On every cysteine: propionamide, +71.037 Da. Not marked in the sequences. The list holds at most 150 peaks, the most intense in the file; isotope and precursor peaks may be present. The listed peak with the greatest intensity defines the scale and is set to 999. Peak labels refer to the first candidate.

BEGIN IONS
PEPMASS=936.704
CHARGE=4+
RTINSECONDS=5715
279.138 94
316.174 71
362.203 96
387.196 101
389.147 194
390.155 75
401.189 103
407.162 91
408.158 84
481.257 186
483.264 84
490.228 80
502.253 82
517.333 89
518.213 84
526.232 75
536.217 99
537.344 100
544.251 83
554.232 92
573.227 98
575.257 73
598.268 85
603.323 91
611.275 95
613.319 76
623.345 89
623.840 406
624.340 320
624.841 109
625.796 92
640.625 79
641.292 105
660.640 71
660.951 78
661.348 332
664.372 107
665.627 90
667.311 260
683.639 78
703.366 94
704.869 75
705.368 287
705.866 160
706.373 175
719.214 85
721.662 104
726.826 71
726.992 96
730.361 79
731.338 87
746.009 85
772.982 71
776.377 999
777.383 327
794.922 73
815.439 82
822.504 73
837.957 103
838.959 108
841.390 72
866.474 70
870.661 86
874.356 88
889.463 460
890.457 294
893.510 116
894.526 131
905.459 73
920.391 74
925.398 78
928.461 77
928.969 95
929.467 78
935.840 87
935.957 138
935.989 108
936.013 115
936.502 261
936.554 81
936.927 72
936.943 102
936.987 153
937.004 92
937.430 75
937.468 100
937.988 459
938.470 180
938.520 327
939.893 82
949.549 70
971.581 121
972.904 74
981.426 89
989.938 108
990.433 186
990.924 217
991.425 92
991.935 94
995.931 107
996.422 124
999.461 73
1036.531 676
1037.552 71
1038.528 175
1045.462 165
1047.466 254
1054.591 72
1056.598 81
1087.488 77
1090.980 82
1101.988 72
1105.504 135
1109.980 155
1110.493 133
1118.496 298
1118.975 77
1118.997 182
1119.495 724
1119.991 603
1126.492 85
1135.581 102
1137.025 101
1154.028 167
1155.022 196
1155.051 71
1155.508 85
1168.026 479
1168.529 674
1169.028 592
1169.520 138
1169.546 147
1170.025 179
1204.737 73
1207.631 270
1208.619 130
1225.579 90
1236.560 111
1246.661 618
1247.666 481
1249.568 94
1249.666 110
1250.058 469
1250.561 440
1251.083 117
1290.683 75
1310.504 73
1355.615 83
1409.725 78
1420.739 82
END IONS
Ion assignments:
ion	m/z
y3 +SQK	362.203
y6 +GEL	661.348
y7 +N(+0.98)	776.377
y8 +L	889.463
y9 +F	1036.531
y11 +PI	1246.661
y11(2+)	623.840
y12 +Y	1409.725
y12(2+)	705.368
b4	481.257
b17(2+)	989.938
b19(3+) +LS	726.992
b20(2+) +G	1118.496
b20(3+)	746.009
b21(2+) +V	1168.026
b22(2+) +Y	1249.568
b17-NH3(2+)	981.426
b20-NH3(2+)	1109.980
internal PHPQD	575.257
y11(2+)+i	624.340
y11(2+)+2i	624.841
y12(2+)+i	705.866
y12(2+)+2i	706.373
y7+i	777.383
b17(2+)+i	990.433
b20(2+)+i	1118.997
b21(2+)+i	1168.529
b21(2+)+2i	1169.028
b21(2+)+3i	1169.520
y11+i	1247.666
Best candidate: VFPHPQDCAQHLM(+15.99)NGDTLSGVYPIFLN(+0.98)GELSQK
Certainty: medium, 80%
Runners-up: VFPHP(+15.99)QDCAQHLMNGDTLSGVYPIFLN(+0.98)GELSQK - very low, 5%
The site of the modification is ambiguous.
Measured neutral mass: 3742.787 Da

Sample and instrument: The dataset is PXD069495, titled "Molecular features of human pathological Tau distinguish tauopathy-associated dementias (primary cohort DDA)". The biological material was derived from Homo sapiens. Recorded for this sample: material: cerebral cortex; clinical group: chronic traumatic encephalopathy; extract: sarkosyl-insoluble fraction. Digested with trypsin. Data were collected on timsTOF Pro.